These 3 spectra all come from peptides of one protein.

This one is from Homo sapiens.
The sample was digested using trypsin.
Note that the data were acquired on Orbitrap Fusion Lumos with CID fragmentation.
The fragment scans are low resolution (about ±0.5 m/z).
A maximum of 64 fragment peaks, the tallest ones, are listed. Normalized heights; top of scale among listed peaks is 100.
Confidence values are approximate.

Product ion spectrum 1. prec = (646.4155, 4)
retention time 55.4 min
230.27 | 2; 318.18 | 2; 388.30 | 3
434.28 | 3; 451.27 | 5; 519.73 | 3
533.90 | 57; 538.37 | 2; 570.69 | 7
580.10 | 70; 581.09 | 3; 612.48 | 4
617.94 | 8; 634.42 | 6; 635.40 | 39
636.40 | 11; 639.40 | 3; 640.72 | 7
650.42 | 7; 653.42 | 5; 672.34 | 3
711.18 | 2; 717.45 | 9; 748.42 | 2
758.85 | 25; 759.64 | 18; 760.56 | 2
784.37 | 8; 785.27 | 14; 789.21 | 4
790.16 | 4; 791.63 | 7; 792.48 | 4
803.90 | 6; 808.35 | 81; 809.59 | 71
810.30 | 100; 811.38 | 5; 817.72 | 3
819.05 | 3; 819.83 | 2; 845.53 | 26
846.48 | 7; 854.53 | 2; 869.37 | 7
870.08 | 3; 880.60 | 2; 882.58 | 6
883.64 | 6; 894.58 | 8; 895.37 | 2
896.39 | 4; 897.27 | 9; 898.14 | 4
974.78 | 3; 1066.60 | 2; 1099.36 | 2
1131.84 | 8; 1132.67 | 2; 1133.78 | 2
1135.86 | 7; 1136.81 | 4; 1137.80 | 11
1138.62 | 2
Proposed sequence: (tmtpro)-ESLK(tmtpro)PAAK(tmtpro)PLPSK(tmtpro) (99%)
Peak identities: y1 451.27, b4²⁺ 533.90, y2 538.37, b8³⁺ 580.10, b6²⁺ 617.94, b3 634.42, y3 635.40, y3 isotope 636.40, y6²⁺ 639.40, b7²⁺ 653.42, y12³⁺ 717.45, y4 748.42, y9²⁺ 758.85, y5 845.53, y5 isotope 846.48, b10²⁺ 974.78

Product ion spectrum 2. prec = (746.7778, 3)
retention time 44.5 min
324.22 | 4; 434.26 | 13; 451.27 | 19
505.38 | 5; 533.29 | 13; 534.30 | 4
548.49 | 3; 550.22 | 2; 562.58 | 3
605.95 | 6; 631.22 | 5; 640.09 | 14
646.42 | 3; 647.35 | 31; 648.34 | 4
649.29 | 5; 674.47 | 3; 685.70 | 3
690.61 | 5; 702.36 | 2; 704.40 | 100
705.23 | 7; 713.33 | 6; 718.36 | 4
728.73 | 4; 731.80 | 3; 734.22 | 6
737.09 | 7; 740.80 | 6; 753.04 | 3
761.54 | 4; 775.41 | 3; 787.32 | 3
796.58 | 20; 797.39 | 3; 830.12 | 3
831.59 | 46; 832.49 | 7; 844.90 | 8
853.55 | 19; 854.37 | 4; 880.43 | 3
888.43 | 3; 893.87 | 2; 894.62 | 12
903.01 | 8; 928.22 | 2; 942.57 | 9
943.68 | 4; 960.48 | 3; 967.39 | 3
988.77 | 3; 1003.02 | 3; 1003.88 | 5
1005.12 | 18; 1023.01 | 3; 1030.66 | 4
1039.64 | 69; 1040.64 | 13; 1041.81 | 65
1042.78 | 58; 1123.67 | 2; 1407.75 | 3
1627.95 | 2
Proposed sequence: (tmtpro)-EVPSK(tmtpro)EEPSPVK(tmtpro) (99%)
Peak identities: y3²⁺ 324.22, b1 434.26, y1 451.27, a2 505.38, b2 533.29, b2 isotope 534.30, y2 550.22, b6²⁺ 640.09, y3 647.35, y3 isotope 648.34, b7²⁺ 704.40, y8²⁺ 761.54, b9²⁺ 796.58, y5 831.59, y5 isotope 832.49, y10²⁺ 853.55, b11²⁺ 894.62, y11²⁺ 903.01, y6-H2O 942.57, y6-H2O isotope 943.68, y6 960.48, b7 1407.75

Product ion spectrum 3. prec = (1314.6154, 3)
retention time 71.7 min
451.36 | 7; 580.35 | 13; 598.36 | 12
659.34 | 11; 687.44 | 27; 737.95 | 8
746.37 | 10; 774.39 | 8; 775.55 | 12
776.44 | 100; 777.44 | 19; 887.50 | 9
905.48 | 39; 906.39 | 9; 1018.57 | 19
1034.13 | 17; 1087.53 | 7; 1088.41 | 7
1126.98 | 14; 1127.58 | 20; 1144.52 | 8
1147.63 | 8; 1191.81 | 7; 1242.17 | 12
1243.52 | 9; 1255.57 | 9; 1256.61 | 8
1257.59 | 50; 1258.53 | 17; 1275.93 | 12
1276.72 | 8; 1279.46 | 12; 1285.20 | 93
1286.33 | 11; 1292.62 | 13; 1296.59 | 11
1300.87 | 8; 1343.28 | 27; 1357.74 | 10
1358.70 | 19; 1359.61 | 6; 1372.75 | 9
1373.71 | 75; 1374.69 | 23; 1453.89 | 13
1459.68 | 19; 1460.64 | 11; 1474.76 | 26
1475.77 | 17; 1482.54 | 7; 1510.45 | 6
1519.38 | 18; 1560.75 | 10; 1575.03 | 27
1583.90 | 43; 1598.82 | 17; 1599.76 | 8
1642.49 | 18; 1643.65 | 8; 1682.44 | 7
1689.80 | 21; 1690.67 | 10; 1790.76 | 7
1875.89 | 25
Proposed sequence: (tmtpro)-GPAESPDEGITTTEGEGEC(mmts)EQTPEELEPVEK(tmtpro) (99%)
Peak identities: y1 451.36, y2 580.35, b4 659.34, y9²⁺ 687.44, y10²⁺ 737.95, b5 746.37, y4 776.44, y4 isotope 777.44, y5-H2O 887.50, y5 905.48, y5 isotope 906.39, y6 1018.57, y15²⁺ 1034.13, b8 1087.53, y17²⁺ 1126.98, b9 1144.52, y7 1147.63, y18²⁺ 1191.81, y19²⁺ 1242.17, b10 1257.59, b10 isotope 1258.53, b22²⁺ 1285.20, y20²⁺ 1292.62, y21²⁺ 1343.28, b11 1358.70, b11 isotope 1359.61, y9 1373.71, y9 isotope 1374.69, b12 1459.68, b12 isotope 1460.64, y10 1474.76, y10 isotope 1475.77, b26²⁺ 1519.38, b13 1560.75, b27²⁺ 1583.90, y26²⁺ 1598.82, y27²⁺ 1642.49, b14 1689.80, b14 isotope 1690.67, y30²⁺ 1790.76, b16 1875.89

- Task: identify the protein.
  Microtubule-associated protein 1B (MAP1B, P46821).